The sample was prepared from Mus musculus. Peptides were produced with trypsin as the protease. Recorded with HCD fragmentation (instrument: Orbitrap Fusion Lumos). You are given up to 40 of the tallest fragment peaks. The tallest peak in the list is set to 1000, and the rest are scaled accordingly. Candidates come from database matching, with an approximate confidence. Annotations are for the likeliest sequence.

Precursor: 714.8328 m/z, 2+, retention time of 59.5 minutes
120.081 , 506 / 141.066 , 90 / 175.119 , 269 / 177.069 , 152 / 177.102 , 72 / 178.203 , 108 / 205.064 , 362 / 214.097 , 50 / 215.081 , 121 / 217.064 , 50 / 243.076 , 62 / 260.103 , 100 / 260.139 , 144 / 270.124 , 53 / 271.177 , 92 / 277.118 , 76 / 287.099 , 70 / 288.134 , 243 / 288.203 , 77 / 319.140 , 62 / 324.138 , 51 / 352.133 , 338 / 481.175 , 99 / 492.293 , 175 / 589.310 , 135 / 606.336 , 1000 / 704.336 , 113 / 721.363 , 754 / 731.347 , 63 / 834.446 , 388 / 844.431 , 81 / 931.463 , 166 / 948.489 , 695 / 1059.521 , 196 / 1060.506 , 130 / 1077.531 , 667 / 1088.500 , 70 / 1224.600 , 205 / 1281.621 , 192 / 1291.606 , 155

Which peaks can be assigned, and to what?
y1 +R at 175.119, y2 +L at 288.203, y4 +GF at 492.293, y5 +N at 606.336, y6 +D at 721.363, y7 +I at 834.446, y8 +N at 948.489, y9 +E at 1077.531, y10 +F at 1224.600, y11 +G at 1281.621, b2 +M[Oxidation]G at 205.064, b3 +F at 352.133, b4 +E at 481.175, y2-NH3 at 271.177, y5-NH3 at 589.310, y6-NH3 at 704.336, y8-NH3 at 931.463, y9-H2O at 1059.521, y9-NH3 at 1060.506, b2-CH4SO at 141.066, b3-CH4SO at 288.134, a2 at 177.069, a3 at 324.138, internal-FE at 277.118, internal-DNG at 287.099, internal-NGF at 319.140, F immonium at 120.081

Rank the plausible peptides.
- M[Oxidation]GFENIDNGFLR | very strong